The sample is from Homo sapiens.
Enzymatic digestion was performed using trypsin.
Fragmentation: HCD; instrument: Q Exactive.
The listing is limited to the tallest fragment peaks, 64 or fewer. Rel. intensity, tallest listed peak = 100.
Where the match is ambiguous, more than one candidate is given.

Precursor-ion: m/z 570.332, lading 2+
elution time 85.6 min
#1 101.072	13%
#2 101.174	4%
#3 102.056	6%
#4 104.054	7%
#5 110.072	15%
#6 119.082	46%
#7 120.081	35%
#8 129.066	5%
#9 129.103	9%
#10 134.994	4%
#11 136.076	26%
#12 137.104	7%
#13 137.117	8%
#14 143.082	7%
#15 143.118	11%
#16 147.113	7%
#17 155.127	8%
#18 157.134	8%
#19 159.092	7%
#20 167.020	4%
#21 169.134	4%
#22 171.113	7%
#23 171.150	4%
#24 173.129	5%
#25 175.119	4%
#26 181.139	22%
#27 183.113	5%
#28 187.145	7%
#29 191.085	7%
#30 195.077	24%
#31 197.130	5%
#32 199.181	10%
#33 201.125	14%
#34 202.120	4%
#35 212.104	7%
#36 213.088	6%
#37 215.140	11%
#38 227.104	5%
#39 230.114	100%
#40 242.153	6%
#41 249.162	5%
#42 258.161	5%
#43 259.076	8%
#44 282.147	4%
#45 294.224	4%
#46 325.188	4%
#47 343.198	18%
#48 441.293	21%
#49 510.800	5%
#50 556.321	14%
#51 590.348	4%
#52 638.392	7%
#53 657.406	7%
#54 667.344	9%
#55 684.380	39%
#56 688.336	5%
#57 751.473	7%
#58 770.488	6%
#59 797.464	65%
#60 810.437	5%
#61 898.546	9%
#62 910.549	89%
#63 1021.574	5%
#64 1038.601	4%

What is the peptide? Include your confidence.
- TQIIQDFLR(+6) - 0.99

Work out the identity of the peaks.
imm Q (101.072); imm F (120.081); y1 (181.139); a2 (202.120); b2-H2O (212.104); b2-NH3 (213.088); b2 (230.114); y2 (294.224); b3-H2O (325.188); b3 (343.198); y3 (441.293); y8-H2O++ (510.800); y4 (556.321); y5 (684.380); y6 (797.464); y7 (910.549); y8-NH3 (1021.574); y8 (1038.601)

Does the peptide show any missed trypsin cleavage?
Zero missed sites.

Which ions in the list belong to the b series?
b2 and b3.

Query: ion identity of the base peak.
At m/z 230.114 the ion is b2, which denotes the first 2 residues (TQ), charge 1+.

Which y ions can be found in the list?
y1, y2, y3, y4, y5, y6, y7 and y8.